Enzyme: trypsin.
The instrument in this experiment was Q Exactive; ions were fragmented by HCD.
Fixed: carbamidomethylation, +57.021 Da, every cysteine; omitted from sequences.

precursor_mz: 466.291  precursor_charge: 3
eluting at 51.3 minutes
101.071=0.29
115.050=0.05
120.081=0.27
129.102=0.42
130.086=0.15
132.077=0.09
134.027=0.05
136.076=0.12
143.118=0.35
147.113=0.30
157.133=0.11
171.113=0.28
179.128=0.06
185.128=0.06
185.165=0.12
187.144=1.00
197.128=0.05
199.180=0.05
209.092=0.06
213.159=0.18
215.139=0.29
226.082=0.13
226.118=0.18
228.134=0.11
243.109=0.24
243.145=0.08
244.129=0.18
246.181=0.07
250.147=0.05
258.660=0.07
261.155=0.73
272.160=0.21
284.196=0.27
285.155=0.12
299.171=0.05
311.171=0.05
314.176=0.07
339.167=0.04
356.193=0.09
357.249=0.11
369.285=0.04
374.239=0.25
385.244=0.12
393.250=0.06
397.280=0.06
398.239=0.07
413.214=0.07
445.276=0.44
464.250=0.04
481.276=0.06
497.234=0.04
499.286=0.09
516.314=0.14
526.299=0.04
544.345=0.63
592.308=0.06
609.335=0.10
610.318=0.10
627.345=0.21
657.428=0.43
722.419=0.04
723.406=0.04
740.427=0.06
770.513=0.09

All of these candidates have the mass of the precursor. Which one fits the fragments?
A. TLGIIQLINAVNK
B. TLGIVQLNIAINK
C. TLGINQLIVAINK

Choose C, TLGINQLIVAINK.

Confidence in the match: 99%
Fragment assignments: 101.071 imm Q; 129.102 y1-H2O; 130.086 y1-NH3; 143.118 internal LG-CO; 147.113 y1; 157.133 internal AI-CO; 171.113 internal LG; 185.128 internal AI; 185.165 internal IV-CO; 187.144 a2; 197.128 b2-H2O; 213.159 internal IV; 215.139 b2; 228.134 internal IN; 243.109 internal NQ; 243.145 y2-H2O; 244.129 y2-NH3; 261.155 y2; 272.160 b3; 284.196 internal LGI; 285.155 internal GIN; 299.171 internal AIN; 356.193 internal INQ; 357.249 a4; 374.239 y3; 385.244 b4; 397.280 internal LIVA; 398.239 internal LGIN; 413.214 internal GINQ; 445.276 y4; 481.276 b5-H2O; 499.286 b5; 544.345 y5; 609.335 b6-H2O; 610.318 b6-NH3; 627.345 b6; 657.428 y6; 722.419 b7-H2O; 723.406 b7-NH3; 740.427 b7; 770.513 y7